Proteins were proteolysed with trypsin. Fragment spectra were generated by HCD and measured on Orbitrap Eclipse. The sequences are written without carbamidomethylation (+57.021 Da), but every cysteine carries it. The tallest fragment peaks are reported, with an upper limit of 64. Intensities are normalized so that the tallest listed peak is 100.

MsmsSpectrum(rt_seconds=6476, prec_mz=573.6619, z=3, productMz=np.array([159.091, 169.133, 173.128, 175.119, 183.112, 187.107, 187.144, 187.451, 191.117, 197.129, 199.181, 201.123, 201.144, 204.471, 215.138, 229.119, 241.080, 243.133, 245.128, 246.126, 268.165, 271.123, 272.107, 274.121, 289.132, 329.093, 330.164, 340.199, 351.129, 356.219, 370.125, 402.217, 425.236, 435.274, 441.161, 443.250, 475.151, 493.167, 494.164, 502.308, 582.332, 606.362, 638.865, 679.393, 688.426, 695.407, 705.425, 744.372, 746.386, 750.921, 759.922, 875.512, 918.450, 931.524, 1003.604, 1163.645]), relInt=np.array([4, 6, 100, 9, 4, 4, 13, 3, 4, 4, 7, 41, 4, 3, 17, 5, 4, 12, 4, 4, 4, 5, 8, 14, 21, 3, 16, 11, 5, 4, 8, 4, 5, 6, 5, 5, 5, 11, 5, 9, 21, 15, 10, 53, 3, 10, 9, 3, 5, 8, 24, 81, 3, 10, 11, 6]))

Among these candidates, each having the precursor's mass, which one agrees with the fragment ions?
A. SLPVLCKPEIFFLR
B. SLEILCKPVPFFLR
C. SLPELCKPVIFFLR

Answer: B

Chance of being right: 0.90
Matched peaks:
173.128 → a(2)
875.512 → y(7)
679.393 → y(5)
201.123 → b(2)
759.922 → y(12)(2+)
289.132 → int(CK)
582.332 → y(4)
215.138 → int(LE-CO)
330.164 → b(3)
274.121 → int(LC)
243.133 → int(LE)
1003.604 → y(8)
340.199 → y(5)(2+)
695.407 → y(11)(2+)
638.865 → y(10)(2+)
175.119 → y(1)
502.308 → y(8)(2+)
750.921 → y(12)-H2O(2+)
1163.645 → y(9)
435.274 → y(3)
169.133 → int(PV-CO)
443.250 → b(4)
425.236 → b(4)-H2O
197.129 → int(PV)
246.126 → int(LC-CO)
245.128 → int(PF)
402.217 → int(LCK)
356.219 → int(LEI)
183.112 → b(2)-H2O